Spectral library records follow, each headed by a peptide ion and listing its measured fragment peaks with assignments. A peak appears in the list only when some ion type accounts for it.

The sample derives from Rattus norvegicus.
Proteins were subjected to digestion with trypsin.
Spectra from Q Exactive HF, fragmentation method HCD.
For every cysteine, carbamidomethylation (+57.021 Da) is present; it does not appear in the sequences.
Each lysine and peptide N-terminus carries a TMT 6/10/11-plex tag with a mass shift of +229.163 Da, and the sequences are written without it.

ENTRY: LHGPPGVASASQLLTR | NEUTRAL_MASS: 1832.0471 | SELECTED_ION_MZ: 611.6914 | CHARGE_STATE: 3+
Ion m/z|Abund|assignment
101.071|22|Q immonium
110.072|22|H immonium
175.119|26|y1
216.098|21|int. SQ
230.170|40|whole tag
240.660|11|b2^2+
269.171|26|b3^2+
317.698|54|b4^2+
343.256|15|b1
389.252|9|y3
394.735|100|b6^2+
444.268|32|b7^2+
479.789|13|b8^2+
480.314|37|b2
502.335|13|y4
514.297|15|b9-H2O^2+
537.336|86|b3
630.396|11|y5
648.867|12|y13^2+
717.419|39|y6
788.462|41|b6
875.499|53|y8
946.533|69|y9
1045.592|10|b9
1199.679|31|y12
Chance of being right: 0.99

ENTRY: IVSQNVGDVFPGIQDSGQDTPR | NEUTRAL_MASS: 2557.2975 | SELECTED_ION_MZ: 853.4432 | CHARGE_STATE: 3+
Ion m/z|Abund|assignment
120.081|40|F immonium
155.082|21|int. PG
175.119|10|y1
230.171|31|whole tag
268.166|10|int. PGI
272.124|12|int. VGD
272.172|15|y2
343.258|9|b1
373.220|25|y3
396.225|8|int. PGIQ
442.324|22|b2
488.247|8|y4
511.255|8|int. PGIQD
529.355|9|b3
635.806|58|y12^2+
657.416|38|b4
673.326|9|y6
709.338|13|y13^2+
760.359|28|y7
771.458|59|b5
870.529|18|b6
875.384|22|y8
927.544|7|b7
1003.445|27|y9
1042.576|76|b8
1116.533|7|y10
1141.645|34|b9
1173.554|16|y11
1270.605|100|y12
1288.714|26|b10
1417.672|12|y13
Chance of being right: 0.99

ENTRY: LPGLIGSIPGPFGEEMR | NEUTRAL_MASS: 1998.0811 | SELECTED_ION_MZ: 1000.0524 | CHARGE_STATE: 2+
Ion m/z|Abund|assignment
155.082|3|int. PG
175.120|7|y1
230.171|50|whole tag
268.167|7|int. PGL
306.159|8|y2
315.260|40|a1
343.255|100|b1
435.202|5|y3
497.329|5|b3
610.414|15|b4
723.492|8|b5
780.518|4|b6
828.930|5|y16^2+
865.383|3|y7
867.550|9|b7
962.625|4|b8-H2O
980.640|12|b8
1002.443|6|y9-NH3
1019.461|37|y9
1219.577|3|y11
1276.607|16|y12
1559.791|3|y15
1656.841|51|y16
Chance of being right: 0.99